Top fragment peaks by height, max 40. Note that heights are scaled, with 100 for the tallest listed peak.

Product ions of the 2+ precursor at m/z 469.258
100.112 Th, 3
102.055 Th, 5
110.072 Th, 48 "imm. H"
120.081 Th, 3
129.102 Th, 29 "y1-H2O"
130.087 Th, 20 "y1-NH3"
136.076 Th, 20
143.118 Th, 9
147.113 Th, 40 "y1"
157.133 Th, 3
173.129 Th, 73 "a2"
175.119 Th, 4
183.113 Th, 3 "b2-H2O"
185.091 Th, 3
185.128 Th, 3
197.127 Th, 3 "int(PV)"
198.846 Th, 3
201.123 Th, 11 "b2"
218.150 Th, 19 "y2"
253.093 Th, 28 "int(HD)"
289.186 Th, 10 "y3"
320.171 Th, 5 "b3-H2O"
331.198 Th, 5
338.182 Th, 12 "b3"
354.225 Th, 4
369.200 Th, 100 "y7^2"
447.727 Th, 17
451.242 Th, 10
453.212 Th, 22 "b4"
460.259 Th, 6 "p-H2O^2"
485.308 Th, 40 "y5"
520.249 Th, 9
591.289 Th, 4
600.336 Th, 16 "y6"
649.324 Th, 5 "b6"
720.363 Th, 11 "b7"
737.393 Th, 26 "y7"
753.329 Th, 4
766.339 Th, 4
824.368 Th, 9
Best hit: SIHDPVAAK (very strong)
Molecular formula: C41H68N12O13; Matched intensity: 81%; Observed mass: 936.501 Da; Cleavage: one end was not made by the enzyme

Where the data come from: Proteolysis was carried out with trypsin. Note that the instrument was Q Exactive.